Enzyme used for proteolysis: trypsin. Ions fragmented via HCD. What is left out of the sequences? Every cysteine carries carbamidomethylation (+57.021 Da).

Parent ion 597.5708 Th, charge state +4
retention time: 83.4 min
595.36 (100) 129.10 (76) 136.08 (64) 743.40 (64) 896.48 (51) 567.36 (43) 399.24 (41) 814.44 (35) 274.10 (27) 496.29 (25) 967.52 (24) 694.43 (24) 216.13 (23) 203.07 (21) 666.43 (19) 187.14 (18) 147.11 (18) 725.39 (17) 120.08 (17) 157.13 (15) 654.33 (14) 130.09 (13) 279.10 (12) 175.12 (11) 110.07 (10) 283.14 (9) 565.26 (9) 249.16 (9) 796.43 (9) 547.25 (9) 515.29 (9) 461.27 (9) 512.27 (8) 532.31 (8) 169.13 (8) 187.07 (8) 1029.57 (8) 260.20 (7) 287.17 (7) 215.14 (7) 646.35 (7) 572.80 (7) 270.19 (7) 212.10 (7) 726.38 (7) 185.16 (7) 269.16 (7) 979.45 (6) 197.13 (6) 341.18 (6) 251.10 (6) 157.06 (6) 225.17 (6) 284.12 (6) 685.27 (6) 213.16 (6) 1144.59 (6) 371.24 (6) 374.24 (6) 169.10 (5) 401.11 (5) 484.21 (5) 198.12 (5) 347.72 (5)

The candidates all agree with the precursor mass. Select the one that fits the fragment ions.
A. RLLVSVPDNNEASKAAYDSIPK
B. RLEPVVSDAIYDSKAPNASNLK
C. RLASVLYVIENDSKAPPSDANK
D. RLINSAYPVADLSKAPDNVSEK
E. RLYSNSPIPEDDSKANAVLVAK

Best fit: B

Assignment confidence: 99%
Matched peaks: [(129.10, "y1-H2O"), (130.09, "y1-NH3"), (136.08, "Y immonium"), (147.11, "y1"), (169.10, "int. AP"), (169.13, "int. PV-CO"), (187.07, "int. DA"), (197.13, "int. PV"), (198.12, "int. SK-H2O"), (203.07, "int. SD"), (212.10, "int. PN"), (216.13, "int. SK"), (251.10, "int. YD-CO"), (260.20, "y2"), (269.16, "int. SKA-H2O"), (270.19, "b2"), (274.10, "int. SDA"), (279.10, "int. YD"), (283.14, "int. APN"), (287.17, "int. SKA"), (347.72, "b6²⁺"), (371.24, "a3"), (374.24, "y3"), (399.24, "b3"), (461.27, "y4"), (484.21, "int. PNASN"), (496.29, "b4"), (515.29, "y10²⁺"), (532.31, "y5"), (567.36, "a5"), (572.80, "y11²⁺"), (595.36, "b5"), (646.35, "y6"), (654.33, "y12²⁺"), (666.43, "a6"), (694.43, "b6"), (725.39, "y7-H2O"), (726.38, "y7-NH3"), (743.40, "y7"), (796.43, "y8-H2O"), (814.44, "y8"), (896.48, "b8"), (967.52, "b9"), (1029.57, "y10"), (1144.59, "y11")]